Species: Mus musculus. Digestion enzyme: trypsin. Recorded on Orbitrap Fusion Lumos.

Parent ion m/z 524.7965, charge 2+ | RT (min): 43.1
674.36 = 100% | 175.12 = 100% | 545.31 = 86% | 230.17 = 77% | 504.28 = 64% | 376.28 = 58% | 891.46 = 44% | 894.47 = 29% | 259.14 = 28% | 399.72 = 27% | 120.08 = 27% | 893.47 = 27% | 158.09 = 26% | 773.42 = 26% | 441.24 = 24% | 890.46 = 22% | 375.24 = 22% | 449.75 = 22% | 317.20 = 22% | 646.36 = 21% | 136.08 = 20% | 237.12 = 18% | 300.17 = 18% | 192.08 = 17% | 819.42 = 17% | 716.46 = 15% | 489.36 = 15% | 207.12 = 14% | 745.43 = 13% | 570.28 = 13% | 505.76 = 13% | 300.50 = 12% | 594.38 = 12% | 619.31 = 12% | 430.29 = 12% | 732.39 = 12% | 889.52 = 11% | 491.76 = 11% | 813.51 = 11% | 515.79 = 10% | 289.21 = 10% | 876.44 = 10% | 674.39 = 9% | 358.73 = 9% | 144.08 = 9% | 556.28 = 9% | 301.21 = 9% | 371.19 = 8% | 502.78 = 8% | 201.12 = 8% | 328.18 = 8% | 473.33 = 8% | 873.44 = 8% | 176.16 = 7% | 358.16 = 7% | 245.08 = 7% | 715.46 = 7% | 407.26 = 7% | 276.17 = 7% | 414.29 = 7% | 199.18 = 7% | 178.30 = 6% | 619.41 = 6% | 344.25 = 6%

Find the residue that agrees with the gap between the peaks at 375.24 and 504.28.
That is a gap of 129.04, so it matches glutamate (E) (residue mass 129.04).

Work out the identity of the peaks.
{"y1": 175.12, "y2": 276.17, "y3": 375.24, "y4": 504.28, "y5": 619.31, "y6": 732.39, "b1": 317.20, "b2": 430.29, "b3": 545.31, "b4": 674.36, "b5": 773.42, "y1-NH3": 158.09, "y2-NH3": 259.14, "a1": 289.21, "a4": 646.36, "a5": 745.43, "prec-H2O^2": 515.79, "internal VT": 201.12, "internal DE": 245.08, "internal LDE": 358.16, "intact tag": 230.17}

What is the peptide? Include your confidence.
[TMT6plex]-SLDEVTR
Est. probability: 99%

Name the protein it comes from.
Phospholipid scramblase 2 (Plscr2, Q9DCW2), residues 247 to 253.

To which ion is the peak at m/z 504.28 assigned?
The signal at m/z 504.28 corresponds to y4, namely the last 4 residues (EVTR), charge 1+.

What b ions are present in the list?
b1, b2, b3, b4 and b5.